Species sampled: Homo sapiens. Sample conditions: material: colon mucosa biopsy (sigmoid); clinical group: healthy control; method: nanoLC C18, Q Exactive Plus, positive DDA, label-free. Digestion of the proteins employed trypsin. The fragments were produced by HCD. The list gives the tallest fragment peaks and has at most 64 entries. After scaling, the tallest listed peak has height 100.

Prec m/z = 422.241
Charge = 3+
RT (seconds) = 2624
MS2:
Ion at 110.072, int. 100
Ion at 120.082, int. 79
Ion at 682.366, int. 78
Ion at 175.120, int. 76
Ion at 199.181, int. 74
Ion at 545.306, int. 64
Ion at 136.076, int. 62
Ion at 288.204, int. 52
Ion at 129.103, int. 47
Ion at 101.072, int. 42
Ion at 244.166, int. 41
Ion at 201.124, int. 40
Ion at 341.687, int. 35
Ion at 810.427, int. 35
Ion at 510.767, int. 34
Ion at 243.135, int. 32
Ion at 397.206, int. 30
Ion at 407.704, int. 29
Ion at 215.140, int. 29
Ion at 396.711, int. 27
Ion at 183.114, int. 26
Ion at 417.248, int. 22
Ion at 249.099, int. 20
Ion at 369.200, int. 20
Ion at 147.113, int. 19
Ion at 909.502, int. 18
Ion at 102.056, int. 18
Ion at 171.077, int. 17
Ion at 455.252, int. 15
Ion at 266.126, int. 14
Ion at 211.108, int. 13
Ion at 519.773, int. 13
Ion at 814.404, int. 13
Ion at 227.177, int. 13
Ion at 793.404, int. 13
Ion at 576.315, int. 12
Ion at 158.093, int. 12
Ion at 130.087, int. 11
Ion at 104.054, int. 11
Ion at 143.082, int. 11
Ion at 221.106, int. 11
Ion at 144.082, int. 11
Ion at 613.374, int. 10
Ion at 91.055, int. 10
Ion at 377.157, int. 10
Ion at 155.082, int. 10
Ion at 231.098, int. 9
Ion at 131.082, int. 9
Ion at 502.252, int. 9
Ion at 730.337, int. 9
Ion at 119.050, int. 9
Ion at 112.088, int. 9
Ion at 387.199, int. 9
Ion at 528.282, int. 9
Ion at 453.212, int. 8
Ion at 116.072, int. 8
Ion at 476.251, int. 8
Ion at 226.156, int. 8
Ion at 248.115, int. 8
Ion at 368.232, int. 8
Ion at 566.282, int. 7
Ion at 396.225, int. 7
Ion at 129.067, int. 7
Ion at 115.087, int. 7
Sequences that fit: {"LLEVQHQELR": "99%"}
Mods: none | Molecular formula: C55H93N17O17 | Calculated mass: 1263.6935 Da | Explained intensity: 57% | Species: Homo sapiens | Neutral mass: 1263.701 Da
Assigned peaks: 175.120 y1 +R, 288.204 y2 +L, 417.248 y3 +E, 545.306 y4 +Q, 682.366 y5 +H, 341.687 y5++, 810.427 y6 +Q, 909.502 y7 +V, 455.252 y7++, 519.773 y8++ +E, 576.315 y9++ +L, 227.177 b2 +LL, 158.093 y1-NH3, 528.282 y4-NH3, 793.404 y6-NH3, 396.711 y6-H2O++, 397.206 y6-NH3++, 510.767 y8-H2O++, 199.181 a2, 215.140 internal LE-CO, 243.135 internal LE, 266.126 internal QH, 101.072 Q immonium, 102.056 E immonium, 110.072 H immonium, 112.088 R-NH3 immonium